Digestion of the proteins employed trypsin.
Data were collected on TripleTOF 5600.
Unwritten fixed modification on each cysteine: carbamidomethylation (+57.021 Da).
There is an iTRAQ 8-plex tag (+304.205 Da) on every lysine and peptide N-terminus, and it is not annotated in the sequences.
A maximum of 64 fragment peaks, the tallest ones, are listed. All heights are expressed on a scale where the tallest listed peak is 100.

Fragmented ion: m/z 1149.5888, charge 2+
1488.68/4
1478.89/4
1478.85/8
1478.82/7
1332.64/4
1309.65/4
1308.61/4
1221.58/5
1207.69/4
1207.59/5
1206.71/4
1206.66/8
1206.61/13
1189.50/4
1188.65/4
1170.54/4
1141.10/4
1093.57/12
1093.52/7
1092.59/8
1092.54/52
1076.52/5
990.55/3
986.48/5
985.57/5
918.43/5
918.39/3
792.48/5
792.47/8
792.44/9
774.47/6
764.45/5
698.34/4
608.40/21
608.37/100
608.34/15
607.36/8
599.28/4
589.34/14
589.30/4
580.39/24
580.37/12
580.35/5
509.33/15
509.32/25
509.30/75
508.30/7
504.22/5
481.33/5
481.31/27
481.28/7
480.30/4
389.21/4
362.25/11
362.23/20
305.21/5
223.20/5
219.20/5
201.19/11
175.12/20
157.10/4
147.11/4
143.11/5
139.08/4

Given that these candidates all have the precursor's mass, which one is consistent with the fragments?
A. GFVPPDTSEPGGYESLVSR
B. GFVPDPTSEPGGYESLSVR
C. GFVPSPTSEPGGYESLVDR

Choose C, GFVPSPTSEPGGYESLVDR. b and y ions matched: 4 for A, 4 for B and 11 for C.

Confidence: 99%
What each peak is:
175.12 → y1
305.21 → whole tag
362.23 → b1
389.21 → y3
481.31 → a2
509.30 → b2
580.37 → a3
608.37 → b3
764.45 → a5
792.47 → b5
990.55 → b7
1092.54 → y10
1206.61 → b9
1221.58 → y11
1308.61 → y12
1488.68 → y14-H2O